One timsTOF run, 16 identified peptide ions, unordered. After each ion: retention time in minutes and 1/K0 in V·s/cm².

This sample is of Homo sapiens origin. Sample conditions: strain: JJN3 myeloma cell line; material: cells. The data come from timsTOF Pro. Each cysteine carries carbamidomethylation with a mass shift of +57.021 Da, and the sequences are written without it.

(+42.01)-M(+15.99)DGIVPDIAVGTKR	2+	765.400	78.0	1.046
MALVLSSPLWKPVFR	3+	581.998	100.9	0.851
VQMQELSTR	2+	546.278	43.2	0.854
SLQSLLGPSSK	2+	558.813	63.3	0.870
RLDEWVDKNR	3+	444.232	40.4	0.741
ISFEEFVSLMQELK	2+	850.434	115.5	1.087
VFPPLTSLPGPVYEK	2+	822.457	94.7	1.062
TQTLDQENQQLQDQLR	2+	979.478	65.0	1.121
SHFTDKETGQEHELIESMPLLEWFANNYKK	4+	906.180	105.7	1.080
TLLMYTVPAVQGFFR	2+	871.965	109.1	1.093
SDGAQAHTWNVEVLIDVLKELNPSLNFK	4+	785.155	116.3	0.965
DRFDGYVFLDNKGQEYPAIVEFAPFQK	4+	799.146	105.1	1.030
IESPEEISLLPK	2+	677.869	83.8	0.945
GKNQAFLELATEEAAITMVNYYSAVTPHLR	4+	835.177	113.6	1.037
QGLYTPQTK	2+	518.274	38.1	0.836
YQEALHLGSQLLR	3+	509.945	72.8	0.819